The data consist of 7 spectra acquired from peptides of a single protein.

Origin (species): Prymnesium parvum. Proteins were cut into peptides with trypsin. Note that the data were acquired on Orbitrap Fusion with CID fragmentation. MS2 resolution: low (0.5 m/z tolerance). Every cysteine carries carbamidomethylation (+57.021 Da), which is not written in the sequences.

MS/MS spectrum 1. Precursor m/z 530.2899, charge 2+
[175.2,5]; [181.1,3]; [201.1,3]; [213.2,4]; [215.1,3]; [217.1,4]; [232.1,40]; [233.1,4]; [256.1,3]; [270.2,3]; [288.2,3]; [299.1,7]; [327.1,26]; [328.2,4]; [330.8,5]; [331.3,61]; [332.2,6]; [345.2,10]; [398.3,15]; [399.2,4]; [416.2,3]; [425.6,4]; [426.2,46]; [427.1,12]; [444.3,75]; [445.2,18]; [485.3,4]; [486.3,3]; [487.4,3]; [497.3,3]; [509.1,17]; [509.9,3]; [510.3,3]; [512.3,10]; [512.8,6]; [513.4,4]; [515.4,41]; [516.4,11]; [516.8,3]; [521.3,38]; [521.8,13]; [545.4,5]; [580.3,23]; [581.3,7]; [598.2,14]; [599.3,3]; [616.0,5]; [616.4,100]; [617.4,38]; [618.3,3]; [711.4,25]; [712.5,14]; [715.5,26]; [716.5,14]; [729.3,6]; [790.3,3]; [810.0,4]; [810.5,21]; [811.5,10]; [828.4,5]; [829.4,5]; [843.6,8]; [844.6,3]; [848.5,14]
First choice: ESGAVTAIVGR
Est. probability: 99%
Fragment matches: y1 = 175.2, y2 = 232.1, y3 = 331.3, y5 = 515.4, y6 = 616.4, y7 = 715.5, y9 = 843.6, b2 = 217.1, b4 = 345.2, b6 = 545.4, b3-H2O = 256.1, b4-H2O = 327.1, b7-H2O = 598.2, b8-H2O = 711.4, b9-H2O = 810.5, b5 or y4 = 444.3, precursor-H2O++ = 521.3, y5 M+1 = 516.4, b7-H2O M+1 = 599.3, y6 M+1 = 617.4, b8-H2O M+1 = 712.5, y7 M+1 = 716.5, b9-H2O M+1 = 811.5, y9 M+1 = 844.6

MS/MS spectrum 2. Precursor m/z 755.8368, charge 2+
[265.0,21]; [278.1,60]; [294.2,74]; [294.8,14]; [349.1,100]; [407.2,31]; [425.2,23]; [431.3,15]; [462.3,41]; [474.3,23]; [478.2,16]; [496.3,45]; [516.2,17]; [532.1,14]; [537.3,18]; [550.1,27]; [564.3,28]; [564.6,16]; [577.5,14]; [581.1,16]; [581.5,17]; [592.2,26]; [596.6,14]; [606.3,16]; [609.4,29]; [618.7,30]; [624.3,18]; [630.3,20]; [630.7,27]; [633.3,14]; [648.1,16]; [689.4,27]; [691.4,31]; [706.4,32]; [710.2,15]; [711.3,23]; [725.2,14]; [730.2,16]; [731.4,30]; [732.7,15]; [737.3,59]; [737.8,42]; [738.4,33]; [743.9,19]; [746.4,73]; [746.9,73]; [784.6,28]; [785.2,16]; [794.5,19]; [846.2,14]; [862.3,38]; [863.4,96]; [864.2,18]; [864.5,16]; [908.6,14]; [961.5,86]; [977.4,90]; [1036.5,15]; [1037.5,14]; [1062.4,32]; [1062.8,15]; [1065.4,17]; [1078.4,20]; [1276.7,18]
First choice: SM[Oxidation]TLTPEEEAQMK
Est. probability: 98%
Fragment matches: y2 = 278.1, y5 = 606.3, y8 = 961.5, y9 = 1062.4, y11 = 1276.7, b5 = 550.1, b4-H2O = 431.3, b5-H2O or y9++ = 532.1, precursor-H2O++ = 746.4

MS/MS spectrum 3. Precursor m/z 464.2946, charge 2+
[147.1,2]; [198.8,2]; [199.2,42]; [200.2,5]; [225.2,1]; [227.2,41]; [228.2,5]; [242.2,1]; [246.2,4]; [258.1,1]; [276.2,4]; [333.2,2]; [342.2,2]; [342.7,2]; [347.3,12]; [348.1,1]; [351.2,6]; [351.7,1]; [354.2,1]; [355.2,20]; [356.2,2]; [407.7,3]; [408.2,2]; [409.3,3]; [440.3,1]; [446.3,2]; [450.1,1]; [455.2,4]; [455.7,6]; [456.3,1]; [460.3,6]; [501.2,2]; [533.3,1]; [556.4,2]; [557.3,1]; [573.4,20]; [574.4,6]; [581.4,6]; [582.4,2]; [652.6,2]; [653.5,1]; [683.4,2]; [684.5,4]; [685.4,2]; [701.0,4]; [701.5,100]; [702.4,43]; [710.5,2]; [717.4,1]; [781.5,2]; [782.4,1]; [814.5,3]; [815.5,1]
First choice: LIQLLAEK
Est. probability: 99%
Fragment matches: y1 = 147.1, y2 = 276.2, y3 = 347.3, y4 = 460.3, y5 = 573.4, y6 = 701.5, y6++ = 351.2, y7 = 814.5, y7++ = 407.7, b2 = 227.2, b3 = 355.2, b5 = 581.4, b7 = 781.5, y6-H2O = 683.4, y6-NH3 = 684.5, a2 = 199.2, b3 M+1 = 356.2, y5 M+1 = 574.4, b5 M+1 = 582.4, y6-NH3 M+1 = 685.4, y6 M+1 = 702.4, b7 M+1 = 782.4, y7 M+1 = 815.5

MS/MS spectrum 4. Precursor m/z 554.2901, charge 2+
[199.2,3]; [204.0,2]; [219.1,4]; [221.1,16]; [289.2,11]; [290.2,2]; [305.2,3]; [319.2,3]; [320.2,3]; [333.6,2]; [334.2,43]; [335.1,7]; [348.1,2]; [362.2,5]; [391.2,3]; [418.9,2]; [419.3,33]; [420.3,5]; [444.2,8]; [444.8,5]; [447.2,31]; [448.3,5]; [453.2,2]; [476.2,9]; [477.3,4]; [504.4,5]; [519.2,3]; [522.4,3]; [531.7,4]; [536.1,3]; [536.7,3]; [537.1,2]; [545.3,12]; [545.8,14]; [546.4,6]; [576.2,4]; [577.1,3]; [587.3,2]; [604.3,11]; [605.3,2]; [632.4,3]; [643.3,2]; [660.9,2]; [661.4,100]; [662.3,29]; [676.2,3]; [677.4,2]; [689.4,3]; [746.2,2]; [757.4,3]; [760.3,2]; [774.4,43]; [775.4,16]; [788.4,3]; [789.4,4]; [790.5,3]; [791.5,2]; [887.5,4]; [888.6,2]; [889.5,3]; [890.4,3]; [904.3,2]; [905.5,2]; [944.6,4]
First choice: YGLIGQNGTGK
Est. probability: 99%
Fragment matches: y3 = 305.2, y4 = 362.2, y5 = 476.2, y6 = 604.3, y7 = 661.4, y8 = 774.4, b2 = 221.1, b3 = 334.2, b4 = 447.2, b5 = 504.4, b6 = 632.4, y6-NH3 = 587.3, y7-H2O = 643.3, y8-NH3 = 757.4, a4 = 419.3, precursor-H2O++ = 545.3, b4 M+1 = 448.3, y5 M+1 = 477.3, y6 M+1 = 605.3, y7 M+1 = 662.3, y8 M+1 = 775.4

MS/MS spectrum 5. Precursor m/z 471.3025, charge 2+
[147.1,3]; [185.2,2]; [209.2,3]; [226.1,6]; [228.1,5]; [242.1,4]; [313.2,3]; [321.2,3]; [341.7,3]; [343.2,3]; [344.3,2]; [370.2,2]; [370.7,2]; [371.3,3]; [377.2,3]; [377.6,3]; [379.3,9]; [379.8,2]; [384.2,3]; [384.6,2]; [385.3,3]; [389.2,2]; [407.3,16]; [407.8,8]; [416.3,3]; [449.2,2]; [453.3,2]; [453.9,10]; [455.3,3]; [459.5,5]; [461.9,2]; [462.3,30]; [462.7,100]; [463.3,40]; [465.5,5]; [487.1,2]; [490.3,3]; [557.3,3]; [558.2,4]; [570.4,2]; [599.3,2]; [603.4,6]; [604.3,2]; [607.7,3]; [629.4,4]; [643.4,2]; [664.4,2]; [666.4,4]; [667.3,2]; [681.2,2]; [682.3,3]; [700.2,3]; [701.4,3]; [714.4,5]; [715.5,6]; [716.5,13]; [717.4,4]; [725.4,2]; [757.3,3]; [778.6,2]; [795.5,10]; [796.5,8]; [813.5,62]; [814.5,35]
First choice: KPILTLEK
Est. probability: 98%
Fragment matches: y1 = 147.1, y3 = 389.2, y4 = 490.3, y5 = 603.4, y6 = 716.5, y7 = 813.5, y7++ = 407.3, b2 = 226.1, b6 = 666.4, b7 = 795.5, y3-H2O = 371.3, b2-NH3 = 209.2, b3-H2O = 321.2, precursor-H2O++ = 462.7, precursor-NH3++ = 463.3, y5 M+1 = 604.3, b6 M+1 = 667.3, y6 M+1 = 717.4, y7 M+1 = 814.5

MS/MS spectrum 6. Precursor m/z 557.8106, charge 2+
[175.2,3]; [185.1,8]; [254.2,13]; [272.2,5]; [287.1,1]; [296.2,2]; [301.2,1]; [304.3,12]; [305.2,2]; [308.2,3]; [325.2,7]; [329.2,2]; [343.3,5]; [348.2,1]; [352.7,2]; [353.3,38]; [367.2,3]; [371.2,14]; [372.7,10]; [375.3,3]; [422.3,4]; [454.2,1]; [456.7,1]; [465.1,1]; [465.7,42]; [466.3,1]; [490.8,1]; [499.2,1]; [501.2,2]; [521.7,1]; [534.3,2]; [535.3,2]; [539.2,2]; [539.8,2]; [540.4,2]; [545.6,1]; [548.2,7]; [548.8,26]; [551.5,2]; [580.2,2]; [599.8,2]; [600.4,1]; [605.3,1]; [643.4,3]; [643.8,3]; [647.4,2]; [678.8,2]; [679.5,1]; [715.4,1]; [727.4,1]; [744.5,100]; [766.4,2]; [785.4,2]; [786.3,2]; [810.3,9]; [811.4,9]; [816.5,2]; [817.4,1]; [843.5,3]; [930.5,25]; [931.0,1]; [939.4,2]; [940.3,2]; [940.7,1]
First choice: ALSVPNSATVR
Est. probability: 99%
Fragment matches: y1 = 175.2, y3 = 375.3, y7 = 744.5, y7++ = 372.7, y8 = 843.5, y8++ = 422.3, y9 = 930.5, y9++ = 465.7, b2 = 185.1, b3 = 272.2, b4 = 371.2, b3-H2O = 254.2, b4-H2O = 353.3, a4 = 343.3, precursor-H2O++ = 548.8

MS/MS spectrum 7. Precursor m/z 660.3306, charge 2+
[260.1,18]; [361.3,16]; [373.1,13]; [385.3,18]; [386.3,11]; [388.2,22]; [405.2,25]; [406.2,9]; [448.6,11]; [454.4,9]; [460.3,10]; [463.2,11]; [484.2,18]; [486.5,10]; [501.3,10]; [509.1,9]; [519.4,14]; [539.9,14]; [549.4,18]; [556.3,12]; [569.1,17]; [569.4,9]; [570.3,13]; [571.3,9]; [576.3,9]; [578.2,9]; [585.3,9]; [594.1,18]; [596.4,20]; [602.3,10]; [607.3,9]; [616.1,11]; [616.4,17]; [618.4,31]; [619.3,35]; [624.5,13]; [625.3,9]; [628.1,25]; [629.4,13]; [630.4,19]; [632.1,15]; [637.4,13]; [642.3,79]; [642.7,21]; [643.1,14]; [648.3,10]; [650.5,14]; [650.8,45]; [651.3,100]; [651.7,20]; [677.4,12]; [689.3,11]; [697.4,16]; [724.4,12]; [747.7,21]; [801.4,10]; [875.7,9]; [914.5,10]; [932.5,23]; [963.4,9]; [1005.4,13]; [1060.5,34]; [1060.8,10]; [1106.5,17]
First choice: CVQNAEVASTLK
Est. probability: 99%
Fragment matches: y3 = 361.3, y5 = 519.4, y6 = 618.4, y9 = 932.5, b2 = 260.1, b3 = 388.2, y5-H2O = 501.3, y9-H2O = 914.5, b4-H2O = 484.2, b5-NH3 = 556.3, b7 or y8-NH3 = 801.4, y10 or b10 = 1060.5, precursor-H2O++ = 651.3

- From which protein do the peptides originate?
  ABC transporter domain-containing protein (AB1Y20_015341, A0AB34K0K0).

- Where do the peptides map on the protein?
  ALSVPNSATVR (30-40), LIQLLAEK (239-246), CVQNAEVASTLK (345-356), YGLIGQNGTGK (610-620), KPILTLEK (888-895), SMTLTPEEEAQMK (999-1011), ESGAVTAIVGR (1012-1022).

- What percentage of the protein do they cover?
  In residues: 74 of 1194, or 6%.